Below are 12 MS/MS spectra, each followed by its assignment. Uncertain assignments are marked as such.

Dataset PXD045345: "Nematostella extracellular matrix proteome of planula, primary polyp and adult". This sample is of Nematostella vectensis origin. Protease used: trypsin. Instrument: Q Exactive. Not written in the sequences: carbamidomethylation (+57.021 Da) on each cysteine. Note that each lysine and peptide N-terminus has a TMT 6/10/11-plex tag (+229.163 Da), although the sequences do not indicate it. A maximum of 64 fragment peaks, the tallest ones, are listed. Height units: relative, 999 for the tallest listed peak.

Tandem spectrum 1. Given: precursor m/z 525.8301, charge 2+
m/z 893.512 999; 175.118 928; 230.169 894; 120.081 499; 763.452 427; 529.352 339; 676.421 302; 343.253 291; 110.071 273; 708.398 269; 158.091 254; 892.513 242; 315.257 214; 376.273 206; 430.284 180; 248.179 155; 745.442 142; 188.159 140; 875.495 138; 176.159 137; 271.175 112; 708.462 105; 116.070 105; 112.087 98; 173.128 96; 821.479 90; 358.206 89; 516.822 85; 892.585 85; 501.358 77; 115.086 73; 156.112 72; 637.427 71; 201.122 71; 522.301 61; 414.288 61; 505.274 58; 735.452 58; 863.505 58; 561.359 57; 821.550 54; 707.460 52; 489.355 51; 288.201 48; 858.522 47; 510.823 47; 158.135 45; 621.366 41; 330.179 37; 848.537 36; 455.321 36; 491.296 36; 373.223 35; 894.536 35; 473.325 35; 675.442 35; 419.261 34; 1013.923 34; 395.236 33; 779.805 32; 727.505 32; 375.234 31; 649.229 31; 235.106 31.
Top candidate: LSVFSLR, highly likely
PTMs: only the fixed ones
Molecular formula: C46[13C]4H84N11[15N]O12
Calculated monoisotopic mass: 1049.6436 Da
Mass error: +1.9 ppm
Protein match: PDZ domain-containing protein (NEMVEDRAFT_v1g10117, A7SS78)
Residues: 284-290
Species: Nematostella vectensis
Precursor neutral mass: 1049.646 Da
Fragment assignments:
175.118	y1
288.201	y2
375.234	y3
522.301	y4
621.366	y5
708.398	y6
343.253	b1
430.284	b2
529.352	b3
676.421	b4
763.452	b5
158.091	y1-NH3
271.175	y2-NH3
358.206	y3-NH3
505.274	y4-NH3
745.442	b5-H2O
858.522	b6-H2O
315.257	a1
501.358	a3
735.452	a5
516.822	precursor-H2O++
173.128	internal-SL-CO
201.122	internal-SL
235.106	internal-FS
112.087	R-NH3 immonium
120.081	F immonium
230.169	whole tag

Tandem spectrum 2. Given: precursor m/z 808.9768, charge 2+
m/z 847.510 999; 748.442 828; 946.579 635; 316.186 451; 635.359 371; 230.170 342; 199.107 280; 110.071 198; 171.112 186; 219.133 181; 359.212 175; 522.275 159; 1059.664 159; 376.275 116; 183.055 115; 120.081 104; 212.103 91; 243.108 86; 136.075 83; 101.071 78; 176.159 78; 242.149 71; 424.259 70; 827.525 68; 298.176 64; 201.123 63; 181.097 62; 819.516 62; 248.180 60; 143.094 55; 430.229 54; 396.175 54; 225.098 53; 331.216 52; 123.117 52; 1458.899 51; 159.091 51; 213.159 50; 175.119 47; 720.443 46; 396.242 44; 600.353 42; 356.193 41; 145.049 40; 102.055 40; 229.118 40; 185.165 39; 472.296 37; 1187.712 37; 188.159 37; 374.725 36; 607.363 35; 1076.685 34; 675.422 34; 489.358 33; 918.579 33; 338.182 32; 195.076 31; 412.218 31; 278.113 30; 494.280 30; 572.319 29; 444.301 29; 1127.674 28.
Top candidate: EYLLVVIQNPTV, almost certain
PTMs: only the fixed ones
Molecular formula: C73[13C]4H126N15[15N]O21
Calculated monoisotopic mass: 1615.9388 Da
Mass error: +0.2 ppm
Protein match: Dynein light chain roadblock (NEMVEDRAFT_v1g237378, A7SMZ7)
Residues: 85-96
Species: Nematostella vectensis
Precursor neutral mass: 1615.939 Da
Fragment assignments:
219.133	y2
316.186	y3
430.229	y4
359.212	b1
522.275	b2
635.359	b3
748.442	b4
847.510	b5
946.579	b6
1059.664	b7
1187.712	b8
201.123	y2-H2O
298.176	y3-H2O
412.218	y4-H2O
331.216	a1
494.280	a2
607.363	a3
720.443	a4
819.516	a5
918.579	a6
171.112	internal-PT-CO
181.097	internal-PT-H2O
185.165	internal-LV-CO
199.107	internal-PT
212.103	internal-NP
213.159	internal-LV
242.149	internal-IQ
243.108	internal-QN
356.193	internal-IQN
101.071	Q immonium
102.055	E immonium
136.075	Y immonium
230.170	whole tag

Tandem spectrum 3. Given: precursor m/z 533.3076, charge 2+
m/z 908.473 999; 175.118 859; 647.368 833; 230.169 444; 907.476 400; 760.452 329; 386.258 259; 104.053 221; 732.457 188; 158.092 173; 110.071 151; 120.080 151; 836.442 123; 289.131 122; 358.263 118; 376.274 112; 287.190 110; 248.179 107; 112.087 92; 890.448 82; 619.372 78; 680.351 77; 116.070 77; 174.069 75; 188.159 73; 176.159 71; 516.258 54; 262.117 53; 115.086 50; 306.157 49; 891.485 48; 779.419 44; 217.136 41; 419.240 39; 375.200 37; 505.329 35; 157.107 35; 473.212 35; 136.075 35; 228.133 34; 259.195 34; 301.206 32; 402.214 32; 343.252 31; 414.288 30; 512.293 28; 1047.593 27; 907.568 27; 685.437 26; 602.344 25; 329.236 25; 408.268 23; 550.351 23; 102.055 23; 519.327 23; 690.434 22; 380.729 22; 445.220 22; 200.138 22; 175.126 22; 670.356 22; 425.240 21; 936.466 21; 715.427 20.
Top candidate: GVFNLMR, more likely than not
Precursor neutral mass: 1064.601 Da
Fragment assignments:
175.118	y1
306.157	y2
419.240	y3
680.351	y5
779.419	y6
287.190	b1
386.258	b2
647.368	b4
760.452	b5
891.485	b6
157.107	y1-H2O
158.092	y1-NH3
289.131	y2-NH3
402.214	y3-NH3
516.258	y4-NH3
259.195	a1
358.263	a2
505.329	a3
619.372	a4
732.457	a5
200.138	internal-NL-CO
228.133	internal-NL
262.117	internal-FN
375.200	internal-FNL
104.053	M immonium
112.087	R-NH3 immonium
120.080	F immonium
230.169	whole tag

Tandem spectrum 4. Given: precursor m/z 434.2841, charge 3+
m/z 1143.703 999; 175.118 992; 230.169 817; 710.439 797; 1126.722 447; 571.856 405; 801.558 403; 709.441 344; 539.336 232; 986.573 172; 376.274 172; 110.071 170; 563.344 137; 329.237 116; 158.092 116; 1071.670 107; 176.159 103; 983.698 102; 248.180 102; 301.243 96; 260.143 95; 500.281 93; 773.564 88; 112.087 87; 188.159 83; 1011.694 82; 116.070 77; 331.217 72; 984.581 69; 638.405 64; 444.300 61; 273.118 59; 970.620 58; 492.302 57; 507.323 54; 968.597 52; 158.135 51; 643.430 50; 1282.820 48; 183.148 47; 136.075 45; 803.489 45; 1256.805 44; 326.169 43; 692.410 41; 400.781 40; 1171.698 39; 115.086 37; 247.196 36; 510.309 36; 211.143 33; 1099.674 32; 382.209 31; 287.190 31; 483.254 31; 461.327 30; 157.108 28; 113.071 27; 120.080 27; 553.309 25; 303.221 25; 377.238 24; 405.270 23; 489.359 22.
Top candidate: TLKPLDR, more likely than not
Precursor neutral mass: 1299.830 Da
Fragment assignments:
175.118	y1
500.281	y4
970.620	y6
331.217	b1
444.300	b2
801.558	b3
1011.694	b5
1126.722	b6
157.108	y1-H2O
158.092	y1-NH3
273.118	y2-NH3
483.254	y4-NH3
303.221	a1
773.564	a3
983.698	a5
326.169	internal-PLD
112.087	R-NH3 immonium
230.169	whole tag

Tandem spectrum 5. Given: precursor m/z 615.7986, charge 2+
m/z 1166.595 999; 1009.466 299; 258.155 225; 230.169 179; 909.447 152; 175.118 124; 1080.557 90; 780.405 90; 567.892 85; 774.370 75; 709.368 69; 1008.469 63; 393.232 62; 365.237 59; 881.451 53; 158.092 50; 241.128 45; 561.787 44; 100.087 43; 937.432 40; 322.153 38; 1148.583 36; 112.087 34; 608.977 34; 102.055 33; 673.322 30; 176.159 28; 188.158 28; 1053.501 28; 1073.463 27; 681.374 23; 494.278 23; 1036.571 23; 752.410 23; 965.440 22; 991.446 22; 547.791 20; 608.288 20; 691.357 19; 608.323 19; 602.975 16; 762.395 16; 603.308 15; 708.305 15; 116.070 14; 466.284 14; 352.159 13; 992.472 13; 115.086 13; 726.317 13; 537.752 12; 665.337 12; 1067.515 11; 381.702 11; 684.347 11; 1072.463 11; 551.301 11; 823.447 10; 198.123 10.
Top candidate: YTGGTAEM(+15.99)R, highly likely
PTMs: oxidation on M8
Molecular formula: C48[13C]4H84N13[15N]O18S
Calculated monoisotopic mass: 1229.5913 Da
Mass error: -7.0 ppm
Precursor neutral mass: 1229.583 Da
Fragment assignments:
175.118	y1
322.153	y2
393.232	b1
494.278	b2
551.301	b3
608.323	b4
709.368	b5
780.405	b6
909.447	b7
158.092	y1-NH3
258.155	y2-CH4SO
673.322	y7-CH4SO
774.370	y8-CH4SO
691.357	b5-H2O
762.395	b6-H2O
365.237	a1
466.284	a2
681.374	a5
752.410	a6
881.451	a7
102.055	E immonium
112.087	R-NH3 immonium
230.169	whole tag

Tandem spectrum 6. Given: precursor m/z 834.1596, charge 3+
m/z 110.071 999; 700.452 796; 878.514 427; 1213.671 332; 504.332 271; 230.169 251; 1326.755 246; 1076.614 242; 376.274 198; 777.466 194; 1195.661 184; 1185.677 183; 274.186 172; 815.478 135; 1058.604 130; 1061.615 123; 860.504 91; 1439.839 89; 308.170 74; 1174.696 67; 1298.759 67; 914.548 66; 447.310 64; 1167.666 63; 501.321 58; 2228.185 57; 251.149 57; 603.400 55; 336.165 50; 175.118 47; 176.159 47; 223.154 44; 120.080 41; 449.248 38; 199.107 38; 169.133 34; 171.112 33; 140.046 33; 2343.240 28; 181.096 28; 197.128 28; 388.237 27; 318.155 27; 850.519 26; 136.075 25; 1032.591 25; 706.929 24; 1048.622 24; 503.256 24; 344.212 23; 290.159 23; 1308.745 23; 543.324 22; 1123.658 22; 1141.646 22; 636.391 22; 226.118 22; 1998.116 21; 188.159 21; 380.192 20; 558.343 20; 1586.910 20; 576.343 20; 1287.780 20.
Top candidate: GTLYLTPTHLIFVDPVGAK, almost certain
PTMs: only the fixed ones
Molecular formula: C113[13C]8H192N24[15N]2O30
Calculated monoisotopic mass: 2499.4507 Da
Mass error: +2.5 ppm
Protein match: phosphatidylinositol-3,5-bisphosphate 3-phosphatase (NEMVEDRAFT_v1g235730, A7SNP0)
Residues: 29-47
Species: Nematostella vectensis
Precursor neutral mass: 2499.457 Da
Fragment assignments:
376.274	y1
447.310	y2
504.332	y3
603.400	y4
700.452	y5
815.478	y6
914.548	y7
1061.615	y8
1174.696	y9
1287.780	y10
388.237	b2
501.321	b3
777.466	b5
878.514	b6
1076.614	b8
1213.671	b9
1326.755	b10
1439.839	b11
1586.910	b12
860.504	b6-H2O
1058.604	b8-H2O
1195.661	b9-H2O
1308.745	b10-H2O
850.519	a6
1048.622	a8
1185.677	a9
1298.759	a10
169.133	internal-PV-CO
171.112	internal-TP-CO
181.096	internal-TP-H2O
197.128	internal-PV
199.107	internal-TP
223.154	internal-HL-CO
251.149	internal-HL
318.155	internal-PTH-H2O
336.165	internal-PTH
449.248	internal-PTHL
110.071	H immonium
120.080	F immonium
136.075	Y immonium
230.169	whole tag

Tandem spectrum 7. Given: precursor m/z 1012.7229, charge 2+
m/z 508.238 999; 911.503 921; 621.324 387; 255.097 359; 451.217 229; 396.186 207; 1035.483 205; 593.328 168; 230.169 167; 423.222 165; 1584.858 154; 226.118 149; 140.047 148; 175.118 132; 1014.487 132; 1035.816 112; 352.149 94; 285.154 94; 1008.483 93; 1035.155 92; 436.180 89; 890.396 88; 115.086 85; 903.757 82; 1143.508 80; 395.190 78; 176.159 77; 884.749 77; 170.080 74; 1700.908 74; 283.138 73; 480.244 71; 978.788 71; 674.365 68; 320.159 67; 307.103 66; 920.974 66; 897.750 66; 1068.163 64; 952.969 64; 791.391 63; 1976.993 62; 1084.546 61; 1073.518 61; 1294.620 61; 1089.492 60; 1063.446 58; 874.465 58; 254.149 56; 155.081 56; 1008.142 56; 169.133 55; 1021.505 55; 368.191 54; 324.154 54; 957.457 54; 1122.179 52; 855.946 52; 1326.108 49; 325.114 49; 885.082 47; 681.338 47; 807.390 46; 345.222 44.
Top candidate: not identified
Precursor neutral mass: 2023.431 Da

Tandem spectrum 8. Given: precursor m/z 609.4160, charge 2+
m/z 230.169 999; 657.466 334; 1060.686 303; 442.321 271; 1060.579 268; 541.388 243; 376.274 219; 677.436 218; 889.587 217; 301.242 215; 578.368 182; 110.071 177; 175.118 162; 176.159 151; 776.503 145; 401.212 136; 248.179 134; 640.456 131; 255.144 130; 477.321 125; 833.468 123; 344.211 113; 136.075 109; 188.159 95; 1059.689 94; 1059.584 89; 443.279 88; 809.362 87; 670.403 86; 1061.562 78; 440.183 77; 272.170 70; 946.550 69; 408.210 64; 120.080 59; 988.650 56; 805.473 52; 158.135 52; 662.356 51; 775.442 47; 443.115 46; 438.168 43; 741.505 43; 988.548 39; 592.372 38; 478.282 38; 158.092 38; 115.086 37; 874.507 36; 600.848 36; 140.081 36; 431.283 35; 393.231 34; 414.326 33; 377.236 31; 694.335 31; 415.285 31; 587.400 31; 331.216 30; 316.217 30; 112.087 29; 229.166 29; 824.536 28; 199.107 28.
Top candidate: VLVVTTK, highly likely
PTMs: only the fixed ones
Molecular formula: C51[13C]8H106N10[15N]2O14
Calculated monoisotopic mass: 1216.8161 Da
Mass error: +1.1 ppm
Protein match: Medium-chain acyl-CoA ligase ACSF2, mitochondrial (NEMVEDRAFT_v1g237955, A7RFX5)
Residues: 213-219
Species: Nematostella vectensis
Precursor neutral mass: 1216.817 Da
Fragment assignments:
376.274	y1
477.321	y2
578.368	y3
677.436	y4
776.503	y5
889.587	y6
442.321	b2
541.388	b3
640.456	b4
741.505	b5
824.536	b6-H2O
301.242	a1
414.326	a2
230.169	whole tag

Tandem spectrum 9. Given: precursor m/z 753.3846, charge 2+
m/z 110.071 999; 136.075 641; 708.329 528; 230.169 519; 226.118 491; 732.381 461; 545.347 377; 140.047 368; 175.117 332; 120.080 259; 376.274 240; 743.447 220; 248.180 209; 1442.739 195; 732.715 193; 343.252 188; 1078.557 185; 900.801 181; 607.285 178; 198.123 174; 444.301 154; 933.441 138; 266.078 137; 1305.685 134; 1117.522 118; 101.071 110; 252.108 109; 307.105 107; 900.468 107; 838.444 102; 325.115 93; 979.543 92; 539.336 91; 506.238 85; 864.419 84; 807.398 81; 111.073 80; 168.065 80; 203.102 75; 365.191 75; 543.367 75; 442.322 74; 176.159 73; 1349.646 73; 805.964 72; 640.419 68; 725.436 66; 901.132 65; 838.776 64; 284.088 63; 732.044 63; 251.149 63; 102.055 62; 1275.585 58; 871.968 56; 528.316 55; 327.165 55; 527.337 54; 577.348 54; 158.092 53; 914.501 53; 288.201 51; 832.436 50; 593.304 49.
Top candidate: not identified
Precursor neutral mass: 1504.755 Da

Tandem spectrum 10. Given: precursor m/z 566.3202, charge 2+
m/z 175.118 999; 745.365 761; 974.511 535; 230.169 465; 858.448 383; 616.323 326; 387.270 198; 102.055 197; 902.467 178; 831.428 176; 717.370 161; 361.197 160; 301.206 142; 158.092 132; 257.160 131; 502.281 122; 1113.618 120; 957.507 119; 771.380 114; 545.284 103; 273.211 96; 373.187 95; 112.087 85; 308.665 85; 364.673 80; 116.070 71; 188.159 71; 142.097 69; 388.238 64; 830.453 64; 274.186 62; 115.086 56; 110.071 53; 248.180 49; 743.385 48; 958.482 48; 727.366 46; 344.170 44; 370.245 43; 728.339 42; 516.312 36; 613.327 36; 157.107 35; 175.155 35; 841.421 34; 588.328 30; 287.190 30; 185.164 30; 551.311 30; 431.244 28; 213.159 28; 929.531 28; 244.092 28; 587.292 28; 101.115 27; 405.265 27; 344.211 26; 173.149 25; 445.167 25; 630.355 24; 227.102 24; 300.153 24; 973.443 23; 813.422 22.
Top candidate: no peptide assigned
Precursor neutral mass: 1130.626 Da

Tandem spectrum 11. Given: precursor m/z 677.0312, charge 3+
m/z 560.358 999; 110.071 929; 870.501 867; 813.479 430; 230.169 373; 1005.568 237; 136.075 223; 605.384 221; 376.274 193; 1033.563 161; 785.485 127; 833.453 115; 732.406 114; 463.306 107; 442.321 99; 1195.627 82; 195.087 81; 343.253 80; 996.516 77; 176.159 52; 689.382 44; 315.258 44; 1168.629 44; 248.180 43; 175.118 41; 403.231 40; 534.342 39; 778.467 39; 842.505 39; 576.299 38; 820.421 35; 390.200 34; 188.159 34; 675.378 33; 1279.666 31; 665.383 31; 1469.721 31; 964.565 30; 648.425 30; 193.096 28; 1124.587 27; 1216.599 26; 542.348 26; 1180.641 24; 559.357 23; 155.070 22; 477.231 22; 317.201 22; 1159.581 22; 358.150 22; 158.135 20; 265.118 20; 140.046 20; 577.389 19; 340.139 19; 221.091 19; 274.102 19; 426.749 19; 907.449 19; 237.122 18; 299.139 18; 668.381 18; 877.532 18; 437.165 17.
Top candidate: IVYAHGYYTGDPSK, almost certain
PTMs: only the fixed ones
Molecular formula: C89[13C]8H143N19[15N]2O26
Calculated monoisotopic mass: 2028.0722 Da
Mass error: -0.2 ppm
Protein match: Glutathione S-transferase 3, mitochondrial (NEMVEDRAFT_v1g240887, A7RV33)
Residues: 97-110
Species: Nematostella vectensis
Precursor neutral mass: 2028.072 Da
Fragment assignments:
376.274	y1
463.306	y2
560.358	y3
732.406	y5
833.453	y6
996.516	y7
1159.581	y8
1216.599	y9
343.253	b1
442.321	b2
605.384	b3
813.479	b5
870.501	b6
1033.563	b7
1469.721	b11
542.348	y3-H2O
426.749	b6-H2O++
1279.666	b9-H2O
315.258	a1
577.389	a3
785.485	a5
842.505	a6
1005.568	a7
193.096	internal-GY-CO
195.087	internal-HG
221.091	internal-GY
237.122	internal-YT-CO
265.118	internal-YT
274.102	internal-TGD
358.150	internal-HGY
437.165	internal-YTGD
110.071	H immonium
136.075	Y immonium
230.169	whole tag

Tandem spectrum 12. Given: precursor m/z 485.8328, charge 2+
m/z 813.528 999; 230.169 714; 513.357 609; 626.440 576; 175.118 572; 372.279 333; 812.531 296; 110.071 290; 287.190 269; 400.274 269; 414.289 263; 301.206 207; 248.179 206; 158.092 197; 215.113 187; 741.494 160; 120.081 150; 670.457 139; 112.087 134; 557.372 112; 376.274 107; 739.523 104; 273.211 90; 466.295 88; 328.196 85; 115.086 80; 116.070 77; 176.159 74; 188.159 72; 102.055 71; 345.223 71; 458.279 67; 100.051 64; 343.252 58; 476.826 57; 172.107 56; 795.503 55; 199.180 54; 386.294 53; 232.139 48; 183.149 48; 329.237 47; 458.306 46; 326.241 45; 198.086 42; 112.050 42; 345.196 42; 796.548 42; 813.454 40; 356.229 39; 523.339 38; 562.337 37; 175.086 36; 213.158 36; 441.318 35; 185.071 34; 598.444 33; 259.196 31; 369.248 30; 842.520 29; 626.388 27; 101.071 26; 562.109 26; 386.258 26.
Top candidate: ALVLLGR, highly likely
PTMs: only the fixed ones
Molecular formula: C42[13C]4H84N11[15N]O10
Calculated monoisotopic mass: 969.6538 Da
Mass error: -2.8 ppm
Protein match: Trafficking protein particle complex subunit 11 domain-containing protein (NEMVEDRAFT_v1g219293, A7SY06)
Residues: 461-467
Species: Nematostella vectensis
Precursor neutral mass: 969.651 Da
Fragment assignments:
175.118	y1
232.139	y2
345.223	y3
458.306	y4
557.372	y5
670.457	y6
301.206	b1
414.289	b2
513.357	b3
626.440	b4
739.523	b5
796.548	b6
158.092	y1-NH3
215.113	y2-NH3
328.196	y3-NH3
273.211	a1
386.294	a2
598.444	a4
476.826	precursor-H2O++
326.241	internal-LVL
112.087	R-NH3 immonium
230.169	whole tag